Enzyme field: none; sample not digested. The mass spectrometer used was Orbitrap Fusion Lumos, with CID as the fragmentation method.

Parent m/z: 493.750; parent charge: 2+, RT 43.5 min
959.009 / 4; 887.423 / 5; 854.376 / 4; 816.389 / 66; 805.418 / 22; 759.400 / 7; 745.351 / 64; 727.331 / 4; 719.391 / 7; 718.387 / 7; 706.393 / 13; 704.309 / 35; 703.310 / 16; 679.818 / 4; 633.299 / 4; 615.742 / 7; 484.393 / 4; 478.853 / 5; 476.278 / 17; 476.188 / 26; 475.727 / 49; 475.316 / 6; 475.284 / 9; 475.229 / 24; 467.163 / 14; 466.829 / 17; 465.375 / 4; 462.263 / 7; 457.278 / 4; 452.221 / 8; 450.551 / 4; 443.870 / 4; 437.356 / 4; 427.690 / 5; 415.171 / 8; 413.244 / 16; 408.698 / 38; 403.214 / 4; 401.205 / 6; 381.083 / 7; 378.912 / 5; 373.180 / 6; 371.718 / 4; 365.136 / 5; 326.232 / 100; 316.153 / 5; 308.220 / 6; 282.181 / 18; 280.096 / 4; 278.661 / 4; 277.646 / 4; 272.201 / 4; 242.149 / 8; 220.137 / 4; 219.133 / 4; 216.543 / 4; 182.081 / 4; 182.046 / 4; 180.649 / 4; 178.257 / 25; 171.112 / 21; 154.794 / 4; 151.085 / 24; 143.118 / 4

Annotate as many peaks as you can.
a2: 143.118
b2: 171.112
y1: 182.081
b3: 242.149
y6 2+: 373.180
b8 2+: 403.214
y7 2+: 408.698
b7: 718.387
y6: 745.351
b8: 805.418
y7: 816.389
y8: 887.423

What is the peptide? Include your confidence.
1) VAAPEHISY - firm

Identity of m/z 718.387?
m/z 718.387 is due to b7, that is, the first 7 residues (VAAPEHI), charge 1+.

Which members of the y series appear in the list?
y1, y6, y7 and y8.

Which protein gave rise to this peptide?
Uroplakin-3b-like protein 1 (UPK3BL1, B0FP48), residues 37 to 45.

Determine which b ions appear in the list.
b2, b3, b7 and b8.